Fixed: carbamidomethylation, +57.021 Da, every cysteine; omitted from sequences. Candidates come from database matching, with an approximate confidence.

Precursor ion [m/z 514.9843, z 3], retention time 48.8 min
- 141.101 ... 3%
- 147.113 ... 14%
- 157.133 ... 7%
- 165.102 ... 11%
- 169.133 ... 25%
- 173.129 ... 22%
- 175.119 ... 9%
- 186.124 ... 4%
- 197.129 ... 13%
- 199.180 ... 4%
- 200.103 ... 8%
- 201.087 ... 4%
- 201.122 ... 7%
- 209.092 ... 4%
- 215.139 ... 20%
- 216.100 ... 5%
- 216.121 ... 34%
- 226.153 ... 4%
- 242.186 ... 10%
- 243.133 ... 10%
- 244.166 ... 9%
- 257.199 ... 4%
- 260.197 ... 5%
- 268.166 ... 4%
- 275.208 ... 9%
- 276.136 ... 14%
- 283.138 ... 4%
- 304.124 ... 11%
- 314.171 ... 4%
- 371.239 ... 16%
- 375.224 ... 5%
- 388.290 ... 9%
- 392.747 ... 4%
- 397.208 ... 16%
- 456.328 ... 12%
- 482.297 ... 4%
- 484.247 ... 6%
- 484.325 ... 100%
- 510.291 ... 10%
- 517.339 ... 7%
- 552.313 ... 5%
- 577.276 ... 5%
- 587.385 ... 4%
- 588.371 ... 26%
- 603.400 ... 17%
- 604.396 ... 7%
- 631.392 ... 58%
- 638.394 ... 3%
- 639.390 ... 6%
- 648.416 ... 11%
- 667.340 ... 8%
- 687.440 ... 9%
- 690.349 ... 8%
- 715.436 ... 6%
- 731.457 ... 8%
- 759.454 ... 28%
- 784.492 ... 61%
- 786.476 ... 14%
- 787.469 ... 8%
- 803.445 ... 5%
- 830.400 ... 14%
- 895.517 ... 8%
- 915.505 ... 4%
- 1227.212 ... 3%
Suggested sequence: RTLLFQPVAELKK
Estimated confidence: very high, 99%
Molecular formula: C72H123N19O18 | Precursor error: +1.1 ppm | Bonds covered: 10 of 12 | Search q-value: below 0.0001 | From protein: ATP-dependent 6-phosphofructokinase (PFKP, E1BCW3) | Position in protein: 844-856 | Organism: Bos taurus | Residues whose order the peaks leave open: R1-L3
Fragment assignments:
mz,ion
147.113,y1+
169.133,PV-CO internal
186.124,b3++
197.129,PV internal
201.087,AE internal
215.139,TL internal
242.186,LK internal
243.133,EL internal
257.199,y2-H2O+
268.166,PVA internal
275.208,y2+
276.136,FQ internal
314.171,AEL internal
371.239,b3+
388.290,y3+
392.747,y7++
397.208,PVAE internal
456.328,a4+
484.325,b4+
510.291,PVAEL internal
517.339,y4+
588.371,y5+
603.400,a5+
631.392,b5+
687.440,y6+
731.457,a6+
759.454,b6+
784.492,y7+
895.517,y8-NH3+

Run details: Sample source (organism): Bos taurus. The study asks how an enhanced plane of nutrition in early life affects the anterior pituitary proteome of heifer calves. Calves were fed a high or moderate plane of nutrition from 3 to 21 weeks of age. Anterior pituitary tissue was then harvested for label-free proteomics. Digestion protease: trypsin. Data were collected with HCD fragmentation on Q Exactive HF.